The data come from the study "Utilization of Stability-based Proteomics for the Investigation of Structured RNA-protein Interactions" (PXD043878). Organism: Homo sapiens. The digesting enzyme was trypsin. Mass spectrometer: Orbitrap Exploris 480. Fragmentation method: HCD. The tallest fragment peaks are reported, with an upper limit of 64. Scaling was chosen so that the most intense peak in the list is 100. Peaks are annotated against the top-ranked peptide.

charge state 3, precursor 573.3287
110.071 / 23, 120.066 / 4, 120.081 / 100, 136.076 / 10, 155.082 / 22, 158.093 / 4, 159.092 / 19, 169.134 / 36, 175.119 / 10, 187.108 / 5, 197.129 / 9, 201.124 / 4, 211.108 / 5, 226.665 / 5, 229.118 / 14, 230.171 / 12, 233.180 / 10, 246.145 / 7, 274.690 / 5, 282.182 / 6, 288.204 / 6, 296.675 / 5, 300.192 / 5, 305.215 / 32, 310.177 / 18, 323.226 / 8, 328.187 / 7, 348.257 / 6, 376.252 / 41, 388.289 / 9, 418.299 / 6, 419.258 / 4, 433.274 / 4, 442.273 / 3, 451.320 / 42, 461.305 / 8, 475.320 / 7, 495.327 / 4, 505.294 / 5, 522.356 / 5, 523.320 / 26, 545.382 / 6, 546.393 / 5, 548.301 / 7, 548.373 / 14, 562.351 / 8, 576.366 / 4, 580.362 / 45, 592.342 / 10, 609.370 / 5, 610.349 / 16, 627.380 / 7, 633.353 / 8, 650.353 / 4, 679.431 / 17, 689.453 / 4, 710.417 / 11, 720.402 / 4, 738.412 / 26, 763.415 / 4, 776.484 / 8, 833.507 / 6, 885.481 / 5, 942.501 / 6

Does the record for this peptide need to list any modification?
Yes. To report: a TMTpro tag on the N-terminus and a TMTpro tag on K10.

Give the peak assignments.
- 451.320: y1
- 580.362: y2
- 679.431: y3
- 776.484: y4
- 833.507: y5
- 376.252: b1
- 523.320: b2
- 610.349: b3
- 738.412: b4
- 885.481: b5
- 942.501: b6
- 562.351: y2-H2O
- 592.342: b3-H2O
- 720.402: b4-H2O
- 348.257: a1
- 495.327: a2
- 710.417: a4
- 155.082: GP internal
- 169.134: PV-CO internal
- 197.129: PV internal
- 201.124: VE-CO internal
- 211.108: VE-H2O internal
- 229.118: VE internal
- 120.081: imm(F)
- 305.215: whole tag

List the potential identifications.
1. (tmtpro)-AFSQFGPVEK(tmtpro) - 0.99

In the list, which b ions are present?
b1, b2, b3, b4, b5 and b6.